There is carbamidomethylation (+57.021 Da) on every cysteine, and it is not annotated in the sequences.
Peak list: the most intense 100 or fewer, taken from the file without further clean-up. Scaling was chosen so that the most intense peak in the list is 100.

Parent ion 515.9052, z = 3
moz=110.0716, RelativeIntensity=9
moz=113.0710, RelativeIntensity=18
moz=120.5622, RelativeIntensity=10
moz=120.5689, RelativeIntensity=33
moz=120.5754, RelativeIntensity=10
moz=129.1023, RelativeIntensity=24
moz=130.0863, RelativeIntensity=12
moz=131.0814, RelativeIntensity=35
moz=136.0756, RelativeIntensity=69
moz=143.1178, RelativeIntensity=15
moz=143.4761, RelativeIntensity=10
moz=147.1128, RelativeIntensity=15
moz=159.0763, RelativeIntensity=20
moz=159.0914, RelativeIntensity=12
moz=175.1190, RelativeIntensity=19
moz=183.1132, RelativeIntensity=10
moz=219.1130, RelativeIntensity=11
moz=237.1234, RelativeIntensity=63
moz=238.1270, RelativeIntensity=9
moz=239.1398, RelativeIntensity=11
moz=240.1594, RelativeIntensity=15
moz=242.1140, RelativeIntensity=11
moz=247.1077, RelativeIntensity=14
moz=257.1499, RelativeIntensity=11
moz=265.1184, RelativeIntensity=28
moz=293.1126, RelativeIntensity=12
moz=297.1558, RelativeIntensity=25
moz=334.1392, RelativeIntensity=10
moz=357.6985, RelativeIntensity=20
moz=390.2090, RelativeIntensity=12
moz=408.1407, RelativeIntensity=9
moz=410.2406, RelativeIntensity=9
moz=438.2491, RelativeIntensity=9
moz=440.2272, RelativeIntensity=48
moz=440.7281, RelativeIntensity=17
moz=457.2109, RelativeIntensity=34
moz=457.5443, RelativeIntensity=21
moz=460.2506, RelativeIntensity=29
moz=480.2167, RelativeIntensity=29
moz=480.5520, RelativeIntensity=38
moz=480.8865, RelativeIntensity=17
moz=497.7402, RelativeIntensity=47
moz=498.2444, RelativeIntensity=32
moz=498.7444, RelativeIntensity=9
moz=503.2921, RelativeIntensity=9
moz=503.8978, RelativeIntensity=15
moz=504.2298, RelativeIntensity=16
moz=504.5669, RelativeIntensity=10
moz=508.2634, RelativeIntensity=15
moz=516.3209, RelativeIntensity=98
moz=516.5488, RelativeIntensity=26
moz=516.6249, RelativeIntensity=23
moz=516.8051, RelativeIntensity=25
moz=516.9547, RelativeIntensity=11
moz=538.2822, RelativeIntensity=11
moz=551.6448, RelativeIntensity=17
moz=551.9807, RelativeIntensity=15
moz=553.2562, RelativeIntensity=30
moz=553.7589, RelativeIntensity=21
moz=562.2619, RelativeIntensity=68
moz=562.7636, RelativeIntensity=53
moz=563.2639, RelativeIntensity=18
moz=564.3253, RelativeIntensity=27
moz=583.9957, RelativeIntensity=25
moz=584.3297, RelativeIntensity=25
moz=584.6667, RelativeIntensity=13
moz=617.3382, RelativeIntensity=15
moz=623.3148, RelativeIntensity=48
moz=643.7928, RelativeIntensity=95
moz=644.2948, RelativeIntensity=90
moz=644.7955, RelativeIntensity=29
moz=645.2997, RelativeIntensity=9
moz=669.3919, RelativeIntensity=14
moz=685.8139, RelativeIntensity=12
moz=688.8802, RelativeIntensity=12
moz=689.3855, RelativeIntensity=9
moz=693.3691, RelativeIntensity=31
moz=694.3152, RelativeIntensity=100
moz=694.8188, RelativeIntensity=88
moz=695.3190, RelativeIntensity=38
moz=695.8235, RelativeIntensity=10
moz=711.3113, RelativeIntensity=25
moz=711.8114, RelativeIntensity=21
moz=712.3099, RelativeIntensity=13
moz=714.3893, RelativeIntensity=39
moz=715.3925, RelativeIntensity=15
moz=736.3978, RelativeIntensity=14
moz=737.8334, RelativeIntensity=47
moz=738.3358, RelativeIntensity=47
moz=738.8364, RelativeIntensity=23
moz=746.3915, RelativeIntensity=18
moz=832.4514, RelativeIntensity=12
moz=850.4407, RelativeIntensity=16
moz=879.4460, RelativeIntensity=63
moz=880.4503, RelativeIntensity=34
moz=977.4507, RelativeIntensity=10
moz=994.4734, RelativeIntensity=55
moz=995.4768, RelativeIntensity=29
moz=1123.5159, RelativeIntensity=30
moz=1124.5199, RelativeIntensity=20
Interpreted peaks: y(10)++ 694.3152 | y(9)++ 643.7928 | y(9)++ isotope 644.2948 | y(10)++ isotope 694.8188 | immonium Y 136.0756 | y(8)++ 562.2619 | internal TY-CO 237.1234 | y(6) 879.4460 | y(7) 994.4734 | y(8)++ isotope 562.7636 | y(6)++ 440.2272 | y(7)++ 497.7402 | y(11)++ 737.8334 | y(11)++ isotope 738.3358 | y(10)++ 2nd isotope 695.3190 | a(2) 131.0814 | y(6) isotope 880.4503 | y(7)++ isotope 498.2444 | y(5) 693.3691 | y(8)-H2O++ 553.2562 | y(8) 1123.5159 | y(7) isotope 995.4768 | y(9)++ 2nd isotope 644.7955 | internal TY 265.1184 | y(4) 564.3253 | y(1)-H2O 129.1023 | y(11)++ 2nd isotope 738.8364 | y(8)-H2O++ isotope 553.7589 | b(2) 159.0763 | y(8) isotope 1124.5199 | y(8)++ 2nd isotope 563.2639 | y(6)++ isotope 440.7281 | y(1) 147.1128 | internal TY-H2O 247.1077 | internal YE 293.1126 | immonium W 159.0914 | y(1)-NH3 130.0863 | b(3)-H2O 242.1140 | y(7)-NH3 977.4507 | y(10)++ 3rd isotope 695.8235 | internal TY-CO isotope 238.1270 | y(9)++ 3rd isotope 645.2997 | y(7)++ 2nd isotope 498.7444 | internal YEN(deam) 408.1407
Candidate sequences:
- ASTYEN(deam)WENRFK	99%
Modifications: deamidation on N6 | Formula: C69H96N18O23 | Calculated monoisotopic mass: 1544.6896 Da | Precursor error: +2.7 ppm | Explained intensity: 59% | Protein match: Condensin complex subunit 1 (dpy-28, Q9U2M1) | Location: 97-108 | Protein's organism: Caenorhabditis elegans | Observed mass: 1544.694 Da

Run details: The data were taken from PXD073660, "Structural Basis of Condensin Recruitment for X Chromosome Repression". organism=Caenorhabditis elegans. Digestion enzyme: trypsin. These spectra were measured on Orbitrap Ascend.